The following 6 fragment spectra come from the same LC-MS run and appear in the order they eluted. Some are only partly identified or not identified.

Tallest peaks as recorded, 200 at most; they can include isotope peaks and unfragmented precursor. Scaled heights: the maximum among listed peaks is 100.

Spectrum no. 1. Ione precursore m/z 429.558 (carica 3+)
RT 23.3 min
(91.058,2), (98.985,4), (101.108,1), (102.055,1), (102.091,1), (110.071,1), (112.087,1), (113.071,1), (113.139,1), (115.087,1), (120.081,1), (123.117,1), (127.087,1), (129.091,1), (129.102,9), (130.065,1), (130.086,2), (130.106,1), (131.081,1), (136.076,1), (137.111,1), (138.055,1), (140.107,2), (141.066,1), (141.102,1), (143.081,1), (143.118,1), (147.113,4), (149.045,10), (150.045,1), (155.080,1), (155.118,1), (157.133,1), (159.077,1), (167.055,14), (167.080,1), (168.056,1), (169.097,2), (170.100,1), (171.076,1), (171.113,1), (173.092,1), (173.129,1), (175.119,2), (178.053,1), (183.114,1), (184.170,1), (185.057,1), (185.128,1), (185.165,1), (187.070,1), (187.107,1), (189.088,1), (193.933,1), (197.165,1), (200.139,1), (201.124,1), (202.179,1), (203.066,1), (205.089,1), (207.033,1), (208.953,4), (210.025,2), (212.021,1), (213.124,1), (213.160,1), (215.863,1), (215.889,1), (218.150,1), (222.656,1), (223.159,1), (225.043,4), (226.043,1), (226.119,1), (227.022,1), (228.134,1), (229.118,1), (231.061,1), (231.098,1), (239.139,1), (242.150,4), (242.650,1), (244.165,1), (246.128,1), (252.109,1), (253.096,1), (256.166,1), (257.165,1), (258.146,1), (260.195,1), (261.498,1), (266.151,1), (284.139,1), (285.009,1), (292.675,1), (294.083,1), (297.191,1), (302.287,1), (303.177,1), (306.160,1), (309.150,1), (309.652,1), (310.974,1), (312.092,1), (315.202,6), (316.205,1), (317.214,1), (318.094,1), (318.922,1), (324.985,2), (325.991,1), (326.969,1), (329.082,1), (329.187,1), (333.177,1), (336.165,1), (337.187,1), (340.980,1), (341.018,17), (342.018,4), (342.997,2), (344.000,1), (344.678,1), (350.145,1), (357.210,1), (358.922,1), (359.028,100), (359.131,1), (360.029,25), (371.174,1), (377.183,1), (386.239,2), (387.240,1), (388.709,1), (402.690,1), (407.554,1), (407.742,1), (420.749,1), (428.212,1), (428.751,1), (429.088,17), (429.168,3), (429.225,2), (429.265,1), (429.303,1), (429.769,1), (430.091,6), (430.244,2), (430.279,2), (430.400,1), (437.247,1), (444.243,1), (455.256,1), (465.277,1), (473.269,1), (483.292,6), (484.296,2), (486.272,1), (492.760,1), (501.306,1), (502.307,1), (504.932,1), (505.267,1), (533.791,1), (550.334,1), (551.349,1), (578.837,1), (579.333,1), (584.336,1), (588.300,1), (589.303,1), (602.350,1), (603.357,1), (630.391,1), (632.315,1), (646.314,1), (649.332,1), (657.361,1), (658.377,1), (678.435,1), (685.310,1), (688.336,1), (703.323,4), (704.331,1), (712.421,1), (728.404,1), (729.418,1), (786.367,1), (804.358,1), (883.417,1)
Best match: KSGLSDDTPAPAK (fairly high, 90%)
Marked peaks:
m/z 101.108: a1+
m/z 129.102: y1-H2O+
m/z 130.086: y1-NH3+
m/z 130.106: y1-H2O+ M+1
m/z 147.113: y1+
m/z 200.139: y2-H2O+
m/z 201.124: y2-NH3+
m/z 218.150: y2+
m/z 228.134: b5-H2O++
m/z 242.150: y5++
m/z 242.650: y5++ M+1
m/z 292.675: y6++
m/z 297.191: y3-H2O+
m/z 315.202: y3+
m/z 316.205: y3+ M+1
m/z 386.239: b4+
m/z 387.240: b4+ M+1
m/z 402.690: b8++
m/z 455.256: b5-H2O+
m/z 473.269: b5+
m/z 483.292: y5+
m/z 484.296: y5+ M+1
m/z 584.336: y6+
m/z 588.300: b6+
m/z 589.303: b6+ M+1
m/z 685.310: b7-H2O+
m/z 703.323: b7+
m/z 704.331: b7+ M+1
m/z 786.367: b8-H2O+
m/z 883.417: b9-H2O+

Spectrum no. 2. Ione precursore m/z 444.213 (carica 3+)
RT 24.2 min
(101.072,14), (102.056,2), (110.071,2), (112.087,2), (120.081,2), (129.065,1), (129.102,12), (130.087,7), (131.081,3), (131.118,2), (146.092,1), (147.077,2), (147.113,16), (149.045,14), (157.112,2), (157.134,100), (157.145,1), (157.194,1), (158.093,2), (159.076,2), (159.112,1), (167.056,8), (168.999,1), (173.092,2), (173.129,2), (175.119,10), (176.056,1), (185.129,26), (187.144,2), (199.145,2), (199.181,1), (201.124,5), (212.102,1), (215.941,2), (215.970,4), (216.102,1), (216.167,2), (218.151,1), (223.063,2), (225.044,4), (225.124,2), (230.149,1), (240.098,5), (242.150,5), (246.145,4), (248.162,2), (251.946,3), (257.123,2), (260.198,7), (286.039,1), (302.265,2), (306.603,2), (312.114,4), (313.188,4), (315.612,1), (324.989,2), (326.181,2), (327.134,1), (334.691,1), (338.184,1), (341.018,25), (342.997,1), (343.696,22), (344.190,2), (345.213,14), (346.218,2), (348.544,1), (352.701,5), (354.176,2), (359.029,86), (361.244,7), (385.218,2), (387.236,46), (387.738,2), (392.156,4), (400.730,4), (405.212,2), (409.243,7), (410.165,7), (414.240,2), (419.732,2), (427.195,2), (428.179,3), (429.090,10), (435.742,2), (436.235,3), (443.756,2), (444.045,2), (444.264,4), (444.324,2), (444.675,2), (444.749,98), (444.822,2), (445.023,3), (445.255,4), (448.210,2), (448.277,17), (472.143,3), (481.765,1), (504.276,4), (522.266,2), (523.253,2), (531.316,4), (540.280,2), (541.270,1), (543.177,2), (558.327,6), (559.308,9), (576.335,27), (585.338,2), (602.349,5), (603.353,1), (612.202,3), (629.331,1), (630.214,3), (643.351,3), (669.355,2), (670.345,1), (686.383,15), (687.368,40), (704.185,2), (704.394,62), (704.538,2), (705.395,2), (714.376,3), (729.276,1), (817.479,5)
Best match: C[Propionamide]HC[Carbamidomethyl]ASVASVPTK (low, 40%); something unlisted (low, 60%)
Marked peaks:
m/z 110.071: H immonium
m/z 129.102: y1-H2O+
m/z 130.087: y1-NH3+
m/z 147.113: y1+
m/z 230.149: y2-H2O+
m/z 248.162: y2+
m/z 306.603: b5-H2O++
m/z 312.114: b2+
m/z 315.612: b5++
m/z 345.213: y3+
m/z 346.218: y3+ M+1
m/z 472.143: b3+
m/z 531.316: y5+
m/z 543.177: b4+
m/z 602.349: y6+
m/z 603.353: y6+ M+1
m/z 612.202: b5-H2O+
m/z 630.214: b5+
m/z 729.276: b6+

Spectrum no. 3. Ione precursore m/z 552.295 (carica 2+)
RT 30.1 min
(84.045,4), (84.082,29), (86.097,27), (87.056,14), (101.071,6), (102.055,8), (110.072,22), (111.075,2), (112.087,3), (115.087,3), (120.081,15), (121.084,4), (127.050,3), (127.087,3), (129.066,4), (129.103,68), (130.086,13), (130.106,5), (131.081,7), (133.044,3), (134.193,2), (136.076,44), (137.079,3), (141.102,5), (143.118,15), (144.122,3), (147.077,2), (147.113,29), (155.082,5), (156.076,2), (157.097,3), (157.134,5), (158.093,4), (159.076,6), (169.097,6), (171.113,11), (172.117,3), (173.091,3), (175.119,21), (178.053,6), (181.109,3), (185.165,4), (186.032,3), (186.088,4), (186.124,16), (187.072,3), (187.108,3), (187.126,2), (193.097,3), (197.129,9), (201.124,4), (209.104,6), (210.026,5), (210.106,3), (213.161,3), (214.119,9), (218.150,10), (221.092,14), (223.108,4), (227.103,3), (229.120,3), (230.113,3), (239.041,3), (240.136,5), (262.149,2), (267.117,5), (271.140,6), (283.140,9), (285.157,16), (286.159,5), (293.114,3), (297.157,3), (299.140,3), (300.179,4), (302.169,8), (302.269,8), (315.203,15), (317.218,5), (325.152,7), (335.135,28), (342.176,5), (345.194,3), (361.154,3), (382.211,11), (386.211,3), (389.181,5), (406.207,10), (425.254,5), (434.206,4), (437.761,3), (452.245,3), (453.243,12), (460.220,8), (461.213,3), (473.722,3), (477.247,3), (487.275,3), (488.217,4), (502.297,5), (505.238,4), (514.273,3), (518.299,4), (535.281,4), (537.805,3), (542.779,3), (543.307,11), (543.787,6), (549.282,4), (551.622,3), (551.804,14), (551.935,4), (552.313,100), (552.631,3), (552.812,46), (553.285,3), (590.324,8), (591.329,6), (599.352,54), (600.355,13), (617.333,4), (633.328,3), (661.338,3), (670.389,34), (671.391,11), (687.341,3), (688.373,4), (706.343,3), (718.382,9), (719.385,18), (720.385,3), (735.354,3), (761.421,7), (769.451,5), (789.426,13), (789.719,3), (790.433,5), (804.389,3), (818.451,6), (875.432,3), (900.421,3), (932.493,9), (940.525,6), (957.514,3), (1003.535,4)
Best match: YGNVAPGGAVAK (high, 99%)
Marked peaks:
m/z 84.082: K-NH3 immonium
m/z 87.056: N immonium
m/z 129.103: y1-H2O+
m/z 130.086: y1-NH3+
m/z 130.106: y1-H2O+ M+1
m/z 136.076: Y immonium
m/z 137.079: Y immonium M+1
m/z 147.113: y1+
m/z 186.088: int(GGA)
m/z 193.097: a2+
m/z 201.124: y2-NH3+
m/z 218.150: y2+
m/z 221.092: b2+
m/z 271.140: int(GNV)
m/z 283.140: int(APGG)
m/z 285.157: int(NVA)
m/z 286.159: int(NVA) M+1
m/z 300.179: y7++
m/z 317.218: y3+
m/z 335.135: b3+
m/z 342.176: int(GNVA)
m/z 382.211: int(NVAP)
m/z 406.207: a4+
m/z 434.206: b4+
m/z 453.243: int(PGGAVA)
m/z 477.247: a5+
m/z 488.217: b5-NH3+
m/z 502.297: y6+
m/z 505.238: b5+
m/z 543.787: prec-NH3++
m/z 599.352: y7+
m/z 600.355: y7+ M+1
m/z 670.389: y8+
m/z 671.391: y8+ M+1
m/z 769.451: y9+
m/z 940.525: y11+

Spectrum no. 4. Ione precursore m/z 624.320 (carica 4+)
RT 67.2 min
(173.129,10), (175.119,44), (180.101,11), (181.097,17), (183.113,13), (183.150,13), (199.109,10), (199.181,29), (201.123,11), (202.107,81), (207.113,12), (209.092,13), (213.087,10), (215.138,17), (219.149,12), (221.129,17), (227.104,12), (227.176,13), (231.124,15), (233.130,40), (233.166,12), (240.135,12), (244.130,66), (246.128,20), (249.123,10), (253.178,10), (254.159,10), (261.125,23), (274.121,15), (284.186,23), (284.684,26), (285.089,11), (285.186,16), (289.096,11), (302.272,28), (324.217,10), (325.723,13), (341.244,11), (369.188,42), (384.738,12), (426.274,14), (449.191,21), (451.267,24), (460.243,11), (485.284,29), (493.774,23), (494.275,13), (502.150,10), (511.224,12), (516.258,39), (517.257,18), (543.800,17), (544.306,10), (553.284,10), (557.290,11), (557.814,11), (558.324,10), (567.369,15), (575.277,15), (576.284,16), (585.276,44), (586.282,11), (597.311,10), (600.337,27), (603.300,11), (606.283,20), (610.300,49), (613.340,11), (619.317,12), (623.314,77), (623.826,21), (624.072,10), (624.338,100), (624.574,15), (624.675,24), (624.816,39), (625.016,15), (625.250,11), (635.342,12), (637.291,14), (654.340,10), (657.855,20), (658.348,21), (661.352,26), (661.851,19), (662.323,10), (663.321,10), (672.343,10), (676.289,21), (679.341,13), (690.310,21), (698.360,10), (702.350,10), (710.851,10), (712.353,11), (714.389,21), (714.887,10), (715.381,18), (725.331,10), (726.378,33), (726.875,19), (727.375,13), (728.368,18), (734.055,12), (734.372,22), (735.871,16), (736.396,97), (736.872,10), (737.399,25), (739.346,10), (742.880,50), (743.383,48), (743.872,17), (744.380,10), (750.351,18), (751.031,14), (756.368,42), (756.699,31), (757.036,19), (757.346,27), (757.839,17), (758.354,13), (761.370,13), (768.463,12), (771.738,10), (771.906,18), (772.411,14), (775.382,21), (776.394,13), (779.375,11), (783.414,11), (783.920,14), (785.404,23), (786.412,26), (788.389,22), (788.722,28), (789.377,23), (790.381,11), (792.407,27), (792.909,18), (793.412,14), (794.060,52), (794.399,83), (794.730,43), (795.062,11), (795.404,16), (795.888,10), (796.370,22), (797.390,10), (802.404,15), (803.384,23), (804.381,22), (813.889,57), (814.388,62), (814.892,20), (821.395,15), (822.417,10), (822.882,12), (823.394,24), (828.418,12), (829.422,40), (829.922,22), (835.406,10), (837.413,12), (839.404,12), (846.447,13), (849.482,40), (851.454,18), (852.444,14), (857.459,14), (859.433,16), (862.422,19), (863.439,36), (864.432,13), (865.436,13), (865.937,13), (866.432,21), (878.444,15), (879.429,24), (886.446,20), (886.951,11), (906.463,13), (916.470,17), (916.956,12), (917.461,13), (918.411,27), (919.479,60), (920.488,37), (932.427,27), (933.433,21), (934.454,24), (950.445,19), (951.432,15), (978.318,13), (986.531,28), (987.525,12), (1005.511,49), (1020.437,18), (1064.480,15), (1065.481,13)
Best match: ILDRYSDSNWEKHILGDLYR isolated at M+1 (high, 98%)
Marked peaks:
m/z 175.119: y1+
m/z 199.181: a2+
m/z 227.176: b2+
m/z 451.267: y3+
m/z 493.774: y8++
m/z 494.275: y8++ M+1
m/z 557.814: y9++
m/z 606.283: y5-NH3+
m/z 613.340: y10-H2O++
m/z 624.072: prec++++
m/z 690.310: b11++
m/z 715.381: y11++
m/z 736.396: y6+
m/z 737.399: y6+ M+1
m/z 756.368: y18+++
m/z 756.699: y18+++ M+1
m/z 757.036: y18+++ M+2
m/z 794.060: y19+++
m/z 794.399: y19+++ M+1
m/z 794.730: y19+++ M+2
m/z 795.062: y19+++ M+3
m/z 813.889: b13-H2O++
m/z 814.388: b13-H2O++ M+1
m/z 814.892: b13-H2O++ M+2
m/z 822.882: b13++
m/z 849.482: y7+
m/z 863.439: b7+
m/z 879.429: b14++
m/z 916.956: y15++
m/z 917.461: y15++ M+1
m/z 950.445: b8+
m/z 986.531: y8+
m/z 1064.480: b9+
m/z 1065.481: b9+ M+1

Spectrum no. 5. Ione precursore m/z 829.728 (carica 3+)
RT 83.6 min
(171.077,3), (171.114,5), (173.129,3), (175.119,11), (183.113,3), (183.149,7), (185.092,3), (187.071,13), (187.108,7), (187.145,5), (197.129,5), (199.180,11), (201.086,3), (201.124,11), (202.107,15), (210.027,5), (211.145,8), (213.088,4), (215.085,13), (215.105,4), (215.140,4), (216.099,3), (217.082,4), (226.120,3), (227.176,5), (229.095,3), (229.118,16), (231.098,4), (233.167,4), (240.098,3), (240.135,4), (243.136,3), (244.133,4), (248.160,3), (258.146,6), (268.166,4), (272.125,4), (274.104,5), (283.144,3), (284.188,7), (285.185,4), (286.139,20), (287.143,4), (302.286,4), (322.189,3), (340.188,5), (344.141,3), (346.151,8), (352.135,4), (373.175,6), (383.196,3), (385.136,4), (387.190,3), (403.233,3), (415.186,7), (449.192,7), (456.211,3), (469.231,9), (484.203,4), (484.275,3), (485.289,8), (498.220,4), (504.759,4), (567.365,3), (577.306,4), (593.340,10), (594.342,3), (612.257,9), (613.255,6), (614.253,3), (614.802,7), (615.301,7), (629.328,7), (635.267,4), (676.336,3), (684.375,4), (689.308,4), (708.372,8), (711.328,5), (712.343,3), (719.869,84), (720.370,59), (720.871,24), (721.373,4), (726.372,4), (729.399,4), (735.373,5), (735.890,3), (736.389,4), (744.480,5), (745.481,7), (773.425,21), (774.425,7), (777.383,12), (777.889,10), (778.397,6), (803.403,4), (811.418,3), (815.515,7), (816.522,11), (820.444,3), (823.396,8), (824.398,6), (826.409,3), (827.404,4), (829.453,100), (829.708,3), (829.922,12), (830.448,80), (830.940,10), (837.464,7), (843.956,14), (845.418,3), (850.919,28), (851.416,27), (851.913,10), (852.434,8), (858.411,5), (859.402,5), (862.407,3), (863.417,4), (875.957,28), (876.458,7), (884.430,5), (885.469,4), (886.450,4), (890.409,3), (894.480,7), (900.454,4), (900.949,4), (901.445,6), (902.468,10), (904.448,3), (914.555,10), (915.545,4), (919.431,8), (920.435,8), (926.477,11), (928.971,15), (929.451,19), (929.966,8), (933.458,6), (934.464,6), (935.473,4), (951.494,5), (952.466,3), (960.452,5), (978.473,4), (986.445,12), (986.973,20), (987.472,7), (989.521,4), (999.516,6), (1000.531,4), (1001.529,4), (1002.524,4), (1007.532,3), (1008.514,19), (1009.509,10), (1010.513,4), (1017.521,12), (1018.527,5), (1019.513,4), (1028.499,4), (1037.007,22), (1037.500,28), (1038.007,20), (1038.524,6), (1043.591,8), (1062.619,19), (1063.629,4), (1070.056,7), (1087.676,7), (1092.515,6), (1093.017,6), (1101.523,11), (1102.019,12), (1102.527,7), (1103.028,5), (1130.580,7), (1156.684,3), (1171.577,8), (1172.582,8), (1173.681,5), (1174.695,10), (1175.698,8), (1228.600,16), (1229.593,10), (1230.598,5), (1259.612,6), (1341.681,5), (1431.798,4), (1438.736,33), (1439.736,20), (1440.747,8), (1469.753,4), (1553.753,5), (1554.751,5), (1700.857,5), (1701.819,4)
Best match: ADVETDGVFDPLGYGKDDASLFR (high, 99%)
Marked peaks:
m/z 175.119: y1+
m/z 187.071: b2+
m/z 258.146: a3+
m/z 268.166: int(PLG)
m/z 272.125: int(DGV)
m/z 274.104: int(TDG)
m/z 286.139: b3+
m/z 287.143: b3+ M+1
m/z 322.189: y2+
m/z 373.175: int(TDGV)
m/z 383.196: int(DPLG)
m/z 387.190: a4+
m/z 415.186: b4+
m/z 498.220: b5-H2O+
m/z 504.759: y9++
m/z 593.340: y5+
m/z 594.342: y5+ M+1
m/z 614.802: y11++
m/z 615.301: y11++ M+1
m/z 708.372: y6+
m/z 719.869: y13++
m/z 720.370: y13++ M+1
m/z 720.871: y13++ M+2
m/z 721.373: y13++ M+3
m/z 777.383: y14++
m/z 777.889: y14++ M+1
m/z 778.397: y14++ M+2
m/z 823.396: y7+
m/z 824.398: y7+ M+1
m/z 850.919: y15++
m/z 851.416: y15++ M+1
m/z 851.913: y15++ M+2
m/z 890.409: b17++
m/z 900.454: y16++
m/z 900.949: y16++ M+1
m/z 901.445: y16++ M+2
m/z 920.435: y17-NH3++
m/z 928.971: y17++
m/z 951.494: y8+
m/z 1008.514: y9+
m/z 1009.509: y9+ M+1
m/z 1010.513: y9+ M+2
m/z 1028.499: y19-NH3++
m/z 1037.007: y19++
m/z 1037.500: y19++ M+1
m/z 1038.007: y19++ M+2
m/z 1092.515: y20-H2O++
m/z 1093.017: y20-H2O++ M+1
m/z 1101.523: y20++
m/z 1102.019: y20++ M+1
m/z 1102.527: y20++ M+2
m/z 1103.028: y20++ M+3
m/z 1171.577: y10+
m/z 1172.582: y10+ M+1
m/z 1228.600: y11+
m/z 1229.593: y11+ M+1
m/z 1230.598: y11+ M+2
m/z 1341.681: y12+
m/z 1438.736: y13+
m/z 1439.736: y13+ M+1
m/z 1440.747: y13+ M+2
m/z 1553.753: y14+
m/z 1554.751: y14+ M+1
m/z 1700.857: y15+

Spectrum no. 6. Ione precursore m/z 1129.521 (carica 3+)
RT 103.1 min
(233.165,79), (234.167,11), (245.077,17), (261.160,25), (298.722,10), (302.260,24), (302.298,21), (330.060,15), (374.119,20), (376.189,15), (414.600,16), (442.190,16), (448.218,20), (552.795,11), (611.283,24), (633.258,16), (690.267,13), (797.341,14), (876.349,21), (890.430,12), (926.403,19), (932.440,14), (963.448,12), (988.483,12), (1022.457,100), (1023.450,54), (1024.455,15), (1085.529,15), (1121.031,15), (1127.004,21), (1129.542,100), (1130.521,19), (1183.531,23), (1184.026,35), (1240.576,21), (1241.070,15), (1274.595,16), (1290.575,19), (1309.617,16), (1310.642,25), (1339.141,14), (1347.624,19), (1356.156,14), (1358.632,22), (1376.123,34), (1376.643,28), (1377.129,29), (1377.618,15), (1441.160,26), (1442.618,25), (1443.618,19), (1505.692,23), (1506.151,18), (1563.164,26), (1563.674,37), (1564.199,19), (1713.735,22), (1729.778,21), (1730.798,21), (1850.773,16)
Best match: FLDEEGNTLLSAMLHGVDGAYEPGAADYWDK isolated at M+2 (fairly high, 90%)
Marked peaks:
m/z 233.165: a2+
m/z 234.167: a2+ M+1
m/z 245.077: int(DE)
m/z 261.160: b2+
m/z 374.119: int(DEE)
m/z 376.189: b3+
m/z 448.218: y3+
m/z 611.283: y4+
m/z 797.341: y6+
m/z 963.448: b18-NH3++
m/z 1022.457: y9+
m/z 1127.004: y21++
m/z 1183.531: y22++
m/z 1184.026: y22++ M+1
m/z 1347.624: y25++
m/z 1376.123: y26++
m/z 1442.618: y13+
m/z 1443.618: y13+ M+1
m/z 1713.735: y16+
m/z 1850.773: y17+

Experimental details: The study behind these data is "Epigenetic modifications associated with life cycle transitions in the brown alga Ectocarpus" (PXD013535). The biological material was derived from Ectocarpus siliculosus. Protease for the digest: trypsin. Spectra from Q Exactive HF-X, fragmentation method HCD.